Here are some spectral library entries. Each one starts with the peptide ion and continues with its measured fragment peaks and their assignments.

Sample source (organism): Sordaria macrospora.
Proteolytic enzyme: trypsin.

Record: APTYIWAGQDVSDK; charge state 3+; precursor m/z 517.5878
120.0810 [15]
129.0658 [13] int. AG
129.1022 [25] y1-H2O
130.0651 [84]
130.0860 [14] y1-NH3
136.0757 [16] immonium Y
141.1018 [16] a2
147.1126 [26] y1
159.0913 [91] immonium W
169.0968 [18] b2
175.1186 [11]
186.0869 [16] int. GQ
187.1068 [12] int. VS
199.1802 [18]
262.1392 [23] y2
265.1179 [10] int. TY
270.1453 [10] b3
301.1136 [15] int. GQD
344.1588 [18] int. PTY-H2O
349.1709 [76] y3
362.1700 [23] int. PTY
373.1646 [37]
405.2138 [17] a4
415.1960 [13] b4-H2O
433.2064 [29] b4
447.2596 [13]
448.2407 [41] y4
475.2549 [20] int. PTYI
528.2816 [11] b5-H2O
546.2933 [34] b5
563.2654 [77] y5
674.2953 [28] y6-NH3
691.3228 [18] y6
704.3729 [11] a6
713.3086 [11]
731.3190 [13] y7-NH3
732.3677 [35] b6
748.3475 [100] y7
807.4012 [34]
819.3813 [46] y8
Chance of being right: 0.99

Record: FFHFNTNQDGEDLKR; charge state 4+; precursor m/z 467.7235
129.0979 [19]
159.0762 [7] int. GE-CO
159.0921 [9]
175.1189 [45] y1
187.0711 [12] int. GE
197.3730 [6]
198.0869 [6]
201.1232 [18] int. DL-CO
226.0818 [7]
227.0655 [7]
229.1178 [6] int. DL
257.1393 [15] int. FH-CO
266.1648 [11] y4²⁺
267.1494 [8] a2
268.1075 [8]
284.0874 [8] int. DGE-H2O
285.1340 [55] int. FH
302.0986 [8] int. DGE
303.2130 [29] y2
414.1909 [8] b3-H2O
416.2980 [84] y3
432.2021 [51] b3
471.7364 [13] y8-H2O²⁺
491.7925 [6]
520.7370 [6]
531.3253 [54] y4
533.3124 [9]
576.8270 [10]
579.2694 [12] b4
642.3551 [14] y5-H2O
660.3738 [6] y5
688.3712 [12]
693.3207 [18] b5
694.3130 [6]
706.3485 [6]
717.3876 [100] y6
776.3463 [12] b6-H2O
817.4038 [8]
832.4139 [58] y7
943.4468 [56] y8-NH3
Chance of being right: 0.95

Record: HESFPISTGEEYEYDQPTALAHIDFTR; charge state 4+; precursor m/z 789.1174
244.0928 [6] int. DQ
247.1086 [4]
259.0936 [4] int. EE
265.1185 [10] int. EY-CO
267.1091 [9] b2
275.1027 [5] int. EY-H2O
293.1134 [13] int. EY
299.6347 [4] b5²⁺
316.1139 [4] int. GEE
354.1393 [4] b3
390.1313 [5]
407.1557 [6] int. YDQ
423.2347 [13] y3
483.1985 [10] b4-H2O
501.2095 [30] b4
538.2640 [13] y4
651.3489 [9] y5
676.3558 [5] y12-H2O²⁺
693.3313 [5] b6-H2O
711.3461 [33] b6
771.3622 [8]
772.3369 [9]
780.3701 [11] b7-H2O
798.3740 [12] b7
824.4069 [6] y14²⁺
859.4421 [32] y7
881.4142 [6] b8-H2O
899.4197 [7] b8
956.4397 [7] b9
972.5295 [20] y8
1043.5635 [9] y9
1085.4906 [13] b10
1144.6216 [7] y10
1169.6016 [5]
1214.5330 [27] b11
1241.6653 [100] y11
1352.7002 [21] y12-NH3
1484.7301 [4] y13
1776.8530 [6] y15
1939.9052 [7] y16
Chance of being right: 0.99

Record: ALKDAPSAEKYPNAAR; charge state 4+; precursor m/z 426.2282
129.1021 [56]
131.0815 [3] int. SA-CO
136.0755 [10] immonium Y
157.1334 [23] a2
159.0763 [5] int. SA
173.0920 [3]
175.1187 [9] y1
185.1283 [6] b2
226.1171 [4]
240.1336 [13] int. EK-H2O
246.1558 [6] y2
247.1435 [3]
258.1445 [3] int. EK
264.6487 [5] y5²⁺
284.6770 [3]
315.1663 [11] int. KDA
317.1920 [11] y3
385.1816 [3]
410.2340 [7]
421.2086 [4] int. EKY
428.2510 [7] b4
431.2360 [9] y4
456.2444 [4]
471.2906 [3] a5
492.2461 [6] int. AEKY
499.2881 [33] b5
510.2669 [7] y9²⁺
511.2600 [6] y5-NH3
528.2881 [100] y5
561.2691 [3]
579.2786 [4]
665.3655 [3] b7-H2O
686.3381 [3] y13-H2O²⁺
691.3518 [52] y6
819.4441 [14] y7
930.4807 [6] y8-H2O
948.4847 [4] y8
1106.5608 [14] y10
1116.5406 [9]
1203.6139 [5] y11
Chance of being right: 0.99